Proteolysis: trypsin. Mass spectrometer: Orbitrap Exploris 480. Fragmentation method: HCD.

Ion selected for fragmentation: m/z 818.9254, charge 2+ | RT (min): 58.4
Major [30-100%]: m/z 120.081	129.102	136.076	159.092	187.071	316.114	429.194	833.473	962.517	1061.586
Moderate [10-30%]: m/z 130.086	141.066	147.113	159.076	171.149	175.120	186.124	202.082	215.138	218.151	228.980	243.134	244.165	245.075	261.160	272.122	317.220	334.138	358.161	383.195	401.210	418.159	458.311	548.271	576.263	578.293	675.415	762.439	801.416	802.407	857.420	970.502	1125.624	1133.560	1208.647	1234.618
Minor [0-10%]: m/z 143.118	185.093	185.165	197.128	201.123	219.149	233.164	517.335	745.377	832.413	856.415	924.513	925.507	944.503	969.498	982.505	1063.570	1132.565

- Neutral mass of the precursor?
  Mass (neutral) 1635.836 Da, computed as (m/z − 1.00728) × 2.

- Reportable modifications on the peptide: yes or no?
  No, there is none to report.

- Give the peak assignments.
    120.081 immonium F
  129.102 y1-H2O+
  130.086 y1-NH3+
  147.113 y1+
  159.076 a2+
  187.071 b2+
  201.123 y2-NH3+
  215.138 internal EL-CO
  218.151 y2+
  233.164 internal LF-CO
  243.134 internal EL
  245.075 internal DE
  261.160 internal LF
  316.114 b3+
  317.220 y3+
  358.161 internal DEL
  429.194 b4+
  517.335 y5+
  548.271 a5+
  576.263 b5+
  675.415 y7+
  762.439 y8+
  833.473 y9+
  944.503 y10-H2O+
  962.517 y10+
  1061.586 y11+
  1208.647 y12+

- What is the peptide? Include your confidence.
  ADELFVEASSASIVAK - confident